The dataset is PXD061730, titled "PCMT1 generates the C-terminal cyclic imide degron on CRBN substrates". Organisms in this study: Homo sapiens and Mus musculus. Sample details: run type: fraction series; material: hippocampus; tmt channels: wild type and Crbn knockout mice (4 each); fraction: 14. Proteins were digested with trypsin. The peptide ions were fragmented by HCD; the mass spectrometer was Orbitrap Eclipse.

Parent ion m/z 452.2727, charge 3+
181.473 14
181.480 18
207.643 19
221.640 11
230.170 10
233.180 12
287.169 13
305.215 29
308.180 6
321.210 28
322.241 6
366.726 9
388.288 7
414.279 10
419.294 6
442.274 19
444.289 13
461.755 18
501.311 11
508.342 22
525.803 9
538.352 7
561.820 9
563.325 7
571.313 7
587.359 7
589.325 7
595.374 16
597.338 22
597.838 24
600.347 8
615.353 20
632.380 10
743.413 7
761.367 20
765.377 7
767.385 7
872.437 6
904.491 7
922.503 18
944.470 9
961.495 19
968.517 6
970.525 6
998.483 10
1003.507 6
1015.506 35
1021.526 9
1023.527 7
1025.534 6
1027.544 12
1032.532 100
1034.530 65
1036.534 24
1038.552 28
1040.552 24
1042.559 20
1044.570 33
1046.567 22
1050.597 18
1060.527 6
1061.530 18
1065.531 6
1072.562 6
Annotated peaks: 508.342 -> y2, 595.374 -> y3, 632.380 -> b3, 904.491 -> b6, 501.311 -> b2-NH3, 615.353 -> b3-NH3, 308.180 -> b3-NH3++, 743.413 -> b4-NH3, 305.215 -> whole tag
Suggested sequence: [+304.2071]-RGNQSGK[+304.2071]
Confidence in the match: high
Next best: none
Mods: a TMTpro tag on the N-terminus and a TMTpro tag on K7; Molecular formula: C44[13C]14H101N15[15N]4O17; Theoretical neutral mass: 1353.7974 Da; Explained intensity: 13%; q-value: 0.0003